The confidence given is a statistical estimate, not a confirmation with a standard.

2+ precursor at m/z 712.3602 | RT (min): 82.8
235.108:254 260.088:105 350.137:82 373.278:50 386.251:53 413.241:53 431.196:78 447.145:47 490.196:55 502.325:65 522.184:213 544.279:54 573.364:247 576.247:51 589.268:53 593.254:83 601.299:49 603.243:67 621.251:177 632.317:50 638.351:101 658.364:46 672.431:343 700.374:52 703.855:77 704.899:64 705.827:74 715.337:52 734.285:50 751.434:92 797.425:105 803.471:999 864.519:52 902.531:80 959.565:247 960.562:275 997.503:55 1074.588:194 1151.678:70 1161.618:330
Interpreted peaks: a2 at 235.108, int SDG at 260.088, b3 at 350.137, y4 at 502.325, b5 at 522.184, y5 at 573.364, a6 at 593.254, b6-H2O at 603.243, b6 at 621.251, y6 at 672.431, parent-NH3++ at 703.855, b7-H2O at 734.285, y7 at 803.471, y8 at 902.531, y9 at 959.565, y9 iso1 at 960.562, y10 at 1074.588, y11 at 1161.618
Top hit: DFSDGVMVAE(me)LVK (60%); alternatively DFSDGVMVAELVK(me) (15%)
The doubt is over which residue is modified.

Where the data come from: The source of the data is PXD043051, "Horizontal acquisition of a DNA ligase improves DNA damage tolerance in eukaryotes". Biological source: Adineta vaga. Conditions of this sample: material: whole animal soluble protein extract. Peptides were produced with trypsin as the protease. The instrument was timsTOF Pro.